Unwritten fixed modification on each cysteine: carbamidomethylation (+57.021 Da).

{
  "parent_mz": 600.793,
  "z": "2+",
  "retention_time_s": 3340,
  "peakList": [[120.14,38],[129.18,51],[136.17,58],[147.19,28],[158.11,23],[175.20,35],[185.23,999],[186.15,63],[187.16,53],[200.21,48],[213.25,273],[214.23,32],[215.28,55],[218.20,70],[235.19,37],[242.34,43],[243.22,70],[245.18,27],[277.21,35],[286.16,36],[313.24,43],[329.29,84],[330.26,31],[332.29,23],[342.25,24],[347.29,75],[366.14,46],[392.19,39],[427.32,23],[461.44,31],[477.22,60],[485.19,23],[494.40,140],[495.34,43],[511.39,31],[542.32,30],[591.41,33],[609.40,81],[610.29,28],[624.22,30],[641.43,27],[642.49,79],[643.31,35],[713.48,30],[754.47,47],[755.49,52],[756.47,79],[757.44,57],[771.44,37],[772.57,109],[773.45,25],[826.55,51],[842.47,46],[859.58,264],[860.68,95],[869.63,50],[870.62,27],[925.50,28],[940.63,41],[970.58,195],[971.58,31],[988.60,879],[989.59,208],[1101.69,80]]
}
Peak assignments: a2+ at 185.23 | y8+ at 988.60 | b2+ at 213.25 | y7+ at 859.58 | y8+ iso1 at 989.59 | y8-H2O+ at 970.58 | y4+ at 494.40 | y6+ at 772.57 | y7+ iso1 at 860.68 | y3-H2O+ at 329.29 | y5+ at 609.40 | y9+ at 1101.69 | y3+ at 347.29 | y2+ at 218.20 | immonium Y at 136.17 | y6-NH3+ at 755.49 | a7+ at 826.55 | y1-H2O+ at 129.18 | y6-H2O+ at 754.47 | y7-NH3+ at 842.47 | y4+ iso1 at 495.34 | immonium F at 120.14 | y5-H2O+ at 591.41 | y1+ at 147.19 | y5+ iso1 at 610.29 | y6+ iso1 at 773.45 | b3+ at 342.25
Best match: VIESYDFEAK - very strong, 99%
Modifications: none
Share of listed intensity explained: 73%
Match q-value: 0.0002
From protein: DNA-directed RNA polymerase subunit beta' (rpoC, Q9RVW0)
Position in protein: 463-472
Protein's organism: Deinococcus radiodurans
Precursor neutral mass: 1199.571 Da

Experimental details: The sample was sourced from Deinococcus radiodurans R1 = ATCC 13939 = DSM 20539. Recorded for this sample: strain: R1 (ATCC 13939); material: whole-cell lysate; genotype: wild type; treatment: 8-oxoG-modified RNA bait; medium: TGY; time: harvested at OD600 0.8; extract: RNA affinity pull-down eluate. Digestion: trypsin. Fragmented using HCD. Fragments were measured at unit resolution, so match them within 0.5 m/z.